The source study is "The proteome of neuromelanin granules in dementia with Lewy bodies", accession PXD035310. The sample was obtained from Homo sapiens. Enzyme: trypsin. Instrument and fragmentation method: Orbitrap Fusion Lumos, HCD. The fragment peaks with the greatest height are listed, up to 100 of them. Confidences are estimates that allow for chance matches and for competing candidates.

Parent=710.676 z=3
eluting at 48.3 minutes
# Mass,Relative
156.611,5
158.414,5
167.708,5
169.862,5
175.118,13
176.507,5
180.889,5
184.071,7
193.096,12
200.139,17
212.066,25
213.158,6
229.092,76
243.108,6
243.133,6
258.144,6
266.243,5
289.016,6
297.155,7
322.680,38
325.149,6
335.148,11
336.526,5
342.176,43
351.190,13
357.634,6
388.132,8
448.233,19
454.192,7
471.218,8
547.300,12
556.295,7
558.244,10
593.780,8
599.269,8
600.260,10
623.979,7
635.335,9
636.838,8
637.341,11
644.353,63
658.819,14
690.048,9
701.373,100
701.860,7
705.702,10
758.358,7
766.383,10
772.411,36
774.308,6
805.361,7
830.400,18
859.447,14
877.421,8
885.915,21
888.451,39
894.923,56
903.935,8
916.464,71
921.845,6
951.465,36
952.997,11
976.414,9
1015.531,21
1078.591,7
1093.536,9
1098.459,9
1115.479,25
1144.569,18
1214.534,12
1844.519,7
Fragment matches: 175.118 y1, 335.148 y2, 448.233 y3, 547.300 y4, 644.353 y5, 322.680 y5++, 701.373 y6, 351.190 y6++, 772.411 y7, 859.447 y8, 916.464 y9, 1015.531 y10, 1144.569 y11, 636.838 y12++, 830.400 y15++, 894.923 y16++, 951.465 y17++, 229.092 b2, 342.176 b3, 471.218 b4, 600.260 b5, 1115.479 b9, 558.244 b9++, 885.915 y16-H2O++, 212.066 b2-NH3, 325.149 b3-NH3, 454.192 b4-NH3, 1098.459 b9-NH3, 599.269 b10-NH3++, 213.158 int VI, 243.133 int IE, 258.144 int EK, 388.132 int EEE, 637.341 y12++ iso1
Interpretation: NNIEEEEKEVGSAGPVIC[Carbamidomethyl]R
Chance of being right: 99%
Modifications: carbamidomethylation on C18; Molecular formula: C87H144N26O34S; Calculated mass: 2129.0059 Da; Explained intensity: 72%; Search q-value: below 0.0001; From protein: Proton myo-inositol cotransporter (SLC2A13, Q96QE2); Position in protein: 297-315; Protein's organism: Homo sapiens; Order taken from the database: none